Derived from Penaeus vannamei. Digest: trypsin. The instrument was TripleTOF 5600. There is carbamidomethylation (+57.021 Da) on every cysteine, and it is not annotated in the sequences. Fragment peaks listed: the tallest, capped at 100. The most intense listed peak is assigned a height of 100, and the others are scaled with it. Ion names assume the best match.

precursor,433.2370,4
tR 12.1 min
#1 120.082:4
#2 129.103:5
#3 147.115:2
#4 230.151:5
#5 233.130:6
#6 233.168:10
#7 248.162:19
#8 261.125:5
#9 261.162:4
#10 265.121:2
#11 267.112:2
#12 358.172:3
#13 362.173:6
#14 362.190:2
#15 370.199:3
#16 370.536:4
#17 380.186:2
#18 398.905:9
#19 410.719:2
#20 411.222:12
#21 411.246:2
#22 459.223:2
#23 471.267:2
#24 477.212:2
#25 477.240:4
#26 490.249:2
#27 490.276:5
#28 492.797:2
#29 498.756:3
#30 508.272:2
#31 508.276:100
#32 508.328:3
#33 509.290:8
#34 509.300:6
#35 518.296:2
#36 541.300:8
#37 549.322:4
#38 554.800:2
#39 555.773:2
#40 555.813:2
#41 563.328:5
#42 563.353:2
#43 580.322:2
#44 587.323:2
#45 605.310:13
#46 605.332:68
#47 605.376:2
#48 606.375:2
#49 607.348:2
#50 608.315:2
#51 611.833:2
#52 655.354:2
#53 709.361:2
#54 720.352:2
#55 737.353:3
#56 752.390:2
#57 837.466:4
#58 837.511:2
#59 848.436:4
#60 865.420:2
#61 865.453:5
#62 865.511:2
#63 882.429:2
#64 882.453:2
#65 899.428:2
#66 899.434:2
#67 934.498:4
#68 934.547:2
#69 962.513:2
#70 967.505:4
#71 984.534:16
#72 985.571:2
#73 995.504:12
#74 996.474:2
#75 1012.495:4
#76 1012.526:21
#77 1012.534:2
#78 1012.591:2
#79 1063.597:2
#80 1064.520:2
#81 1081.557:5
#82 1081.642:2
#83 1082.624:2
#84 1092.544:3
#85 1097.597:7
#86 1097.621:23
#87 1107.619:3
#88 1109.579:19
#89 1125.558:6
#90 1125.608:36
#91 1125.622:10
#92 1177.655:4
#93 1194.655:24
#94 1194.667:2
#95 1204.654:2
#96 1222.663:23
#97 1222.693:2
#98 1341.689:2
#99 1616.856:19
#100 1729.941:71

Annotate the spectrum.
[(147.115, "y1 +K"), (248.162, "y2 +T"), (411.222, "y3 +Y"), (508.276, "y4 +P"), (605.332, "y5 +P"), (1341.689, "y11"), (1616.856, "y13 +FK"), (261.162, "b2 +IF"), (518.296, "b4 +KE"), (655.354, "b5 +H"), (1012.526, "b8 +KDN"), (1125.608, "b9 +L"), (1222.663, "b10 +P"), (611.833, "b10^2+"), (129.103, "y1-H2O"), (230.151, "y2-H2O"), (587.323, "y5-H2O"), (995.504, "b8-NH3"), (554.800, "b9-NH3^2+"), (1204.654, "b10-H2O"), (233.168, "a2"), (984.534, "a8"), (1097.621, "a9"), (1194.667, "a10"), (1729.941, "prec"), (233.130, "internal-PY-CO"), (261.125, "internal-PY"), (265.121, "internal-YT"), (267.112, "internal-EH"), (358.172, "internal-KDN"), (362.173, "internal-PYT"), (459.223, "internal-PPYT"), (120.082, "imm F")]

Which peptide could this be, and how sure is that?
IFKEHKDNLPPYTK (0.99)

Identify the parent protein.
Hemocyanin (A0A1Y0DT76), residues 404 to 417; the same sequence is also encoded elsewhere (other genes: 5).